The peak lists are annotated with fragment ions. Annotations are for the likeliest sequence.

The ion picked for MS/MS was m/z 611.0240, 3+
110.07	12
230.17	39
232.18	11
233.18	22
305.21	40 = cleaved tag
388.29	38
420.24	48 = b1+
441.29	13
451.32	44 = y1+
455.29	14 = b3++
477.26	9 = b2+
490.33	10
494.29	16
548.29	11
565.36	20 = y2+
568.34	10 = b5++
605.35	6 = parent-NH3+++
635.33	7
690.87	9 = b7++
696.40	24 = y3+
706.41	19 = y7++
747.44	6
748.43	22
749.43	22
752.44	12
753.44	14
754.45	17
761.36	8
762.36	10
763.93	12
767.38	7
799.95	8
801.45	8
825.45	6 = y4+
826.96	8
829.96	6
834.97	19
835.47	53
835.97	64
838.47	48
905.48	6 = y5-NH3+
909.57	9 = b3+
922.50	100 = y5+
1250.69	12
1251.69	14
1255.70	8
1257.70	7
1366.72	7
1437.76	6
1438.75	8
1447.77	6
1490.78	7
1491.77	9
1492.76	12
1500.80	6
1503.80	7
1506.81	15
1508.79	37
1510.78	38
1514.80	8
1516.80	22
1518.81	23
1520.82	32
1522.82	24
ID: [TMTpro]-DGK[TMTpro]PEMNK[TMTpro]
Certainty: 99%
Chemical formula: C61[13C]21H138N14[15N]6O23S
Theoretical neutral mass: 1830.0491 Da
Share of listed intensity explained: 30%
Bonds covered: 7 of 7
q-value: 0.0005
Protein: Unconventional myosin-VI (MYO6, Q9UM54)
Residues: 862-869
Taxon: Homo sapiens
Precursor neutral mass: 1830.050 Da
Order taken from the database: none

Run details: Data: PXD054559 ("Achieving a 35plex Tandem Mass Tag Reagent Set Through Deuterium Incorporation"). Derived from Homo sapiens. Conditions of this sample: material: cells. The peptides result from digestion with trypsin. The experiment used HCD for fragmentation.